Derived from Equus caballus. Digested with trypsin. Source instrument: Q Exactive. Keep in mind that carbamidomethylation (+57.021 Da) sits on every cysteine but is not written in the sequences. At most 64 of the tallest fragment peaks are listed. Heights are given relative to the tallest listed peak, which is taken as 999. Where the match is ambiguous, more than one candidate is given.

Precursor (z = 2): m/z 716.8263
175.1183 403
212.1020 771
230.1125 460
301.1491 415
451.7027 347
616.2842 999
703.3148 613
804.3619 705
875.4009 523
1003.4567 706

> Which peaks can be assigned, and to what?
175.12 [y1+], 616.28 [y5+], 703.31 [y6+], 804.36 [y7+], 875.40 [y8+], 1003.46 [y10+], 230.11 [b3+], 301.15 [b4+], 212.10 [b3-H2O+]

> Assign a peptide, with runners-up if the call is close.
{"ASAAEGAATSPPSCR": 0.99}

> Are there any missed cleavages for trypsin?
None.

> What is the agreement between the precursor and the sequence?
The theoretical m/z is 716.8279, which gives an error of -2.2 ppm.

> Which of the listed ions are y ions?
y1, y5, y6, y7, y8 and y10.